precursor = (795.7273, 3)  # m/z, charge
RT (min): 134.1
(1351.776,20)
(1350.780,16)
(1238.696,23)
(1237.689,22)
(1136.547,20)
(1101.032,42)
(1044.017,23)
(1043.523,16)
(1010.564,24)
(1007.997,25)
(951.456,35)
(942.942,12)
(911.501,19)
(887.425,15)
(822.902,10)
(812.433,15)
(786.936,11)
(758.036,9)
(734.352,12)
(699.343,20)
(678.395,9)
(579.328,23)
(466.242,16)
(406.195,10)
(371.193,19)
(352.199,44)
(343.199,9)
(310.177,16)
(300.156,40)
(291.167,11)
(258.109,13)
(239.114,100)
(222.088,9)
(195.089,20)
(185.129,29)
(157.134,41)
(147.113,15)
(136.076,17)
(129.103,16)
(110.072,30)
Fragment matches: [(147.11, "y1 +K"), (310.18, "y2 +Y"), (822.90, "y13 2+"), (887.43, "y14 2+ +E"), (951.46, "y15 2+ +Q"), (1008.00, "y16 2+ +L"), (1043.52, "y17 2+ +A"), (1101.03, "y18 2+ +D"), (734.35, "y18 3+"), (1136.55, "y19 2+ +A"), (758.04, "y19 3+"), (185.13, "b2 +LA"), (300.16, "b3 +D"), (371.19, "b4 +A"), (1010.56, "b9"), (129.10, "y1-H2O"), (942.94, "y15-NH3 2+"), (157.13, "a2"), (343.20, "a4"), (258.11, "internal QE"), (110.07, "Imm-H"), (136.08, "Imm-Y"), (1044.02, "y17 2+ 13C")]
Plausible peptides: {"LADALQELRAQHEDQVEQ[Deamidated]YK": "very low, 35%", "LADALQELRAQHEDQ[Deamidated]VEQYK": "very low, 30%", "LADALQELRAQ[Deamidated]HEDQVEQYK": "very low, 30%"}
The site of the modification is ambiguous.
From protein: Prelamin-A/C (LMNA, P02545); Position in protein: 241-260; Species: Homo sapiens

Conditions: organism=Homo sapiens. The sample: material: cells; extract: HLA class I bound peptides (immunoprecipitation); fraction: SCX fraction 3. Fragmentation used: HCD.